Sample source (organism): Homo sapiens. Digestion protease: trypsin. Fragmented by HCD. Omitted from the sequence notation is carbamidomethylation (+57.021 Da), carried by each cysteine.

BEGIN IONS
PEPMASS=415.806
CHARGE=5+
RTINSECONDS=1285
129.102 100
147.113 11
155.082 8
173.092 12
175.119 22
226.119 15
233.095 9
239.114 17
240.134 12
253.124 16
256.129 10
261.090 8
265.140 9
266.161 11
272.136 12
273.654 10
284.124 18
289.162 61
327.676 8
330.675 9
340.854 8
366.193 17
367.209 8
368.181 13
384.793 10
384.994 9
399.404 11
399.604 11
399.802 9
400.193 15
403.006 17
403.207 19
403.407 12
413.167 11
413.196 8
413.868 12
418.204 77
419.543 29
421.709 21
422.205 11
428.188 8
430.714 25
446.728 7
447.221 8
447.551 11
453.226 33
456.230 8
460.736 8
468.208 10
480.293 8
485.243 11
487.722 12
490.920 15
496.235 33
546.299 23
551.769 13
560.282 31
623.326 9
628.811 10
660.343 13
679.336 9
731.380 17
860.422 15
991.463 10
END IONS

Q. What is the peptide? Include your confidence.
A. M[Oxidation]AEEKLTHKMEANKENR
Estimated probability: 0.99

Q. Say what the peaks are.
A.
y3+	418.204
y2+	289.162
y8++	496.235
y11+++	453.226
y9++	560.282
y10+++	419.543
y7++	430.714
y4+	546.299
y1+	175.119
y7-H2O++	421.709
precursor-CH4SO^5 iso1	403.207
b3-CH4SO+	284.124
internal-TH	239.114
precursor-CH4SO^5	403.006
y6+	731.380
y6++	366.193
y3-H2O+	400.193
y12+++	490.920
y7+	860.422
y5+	660.343
y9-NH3++	551.769
y8-NH3++	487.722
precursor-CH4SO^5 iso2	403.407
y2-NH3+	272.136
b4-CH4SO+	413.167
y7-NH3++	422.205
internal-HK	266.161
y8+	991.463
y10++	628.811
y4++	273.654
y4-NH3++	265.140
y5++	330.675
y11++	679.336
internal-ME-CO	233.095
b2-CH4SO+	155.082
internal-KLTH	480.293
internal-THK	367.209
internal-ME	261.090

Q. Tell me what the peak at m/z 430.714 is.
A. At m/z 430.714 the ion is y7++, which denotes the last 7 residues (EANKENR), charge 2+.

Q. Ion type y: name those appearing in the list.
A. y1, y2, y3, y4, y5, y6, y7, y8, y9, y10, y11 and y12.

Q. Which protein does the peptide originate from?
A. Stathmin (STMN1, P16949), residues 96 to 112.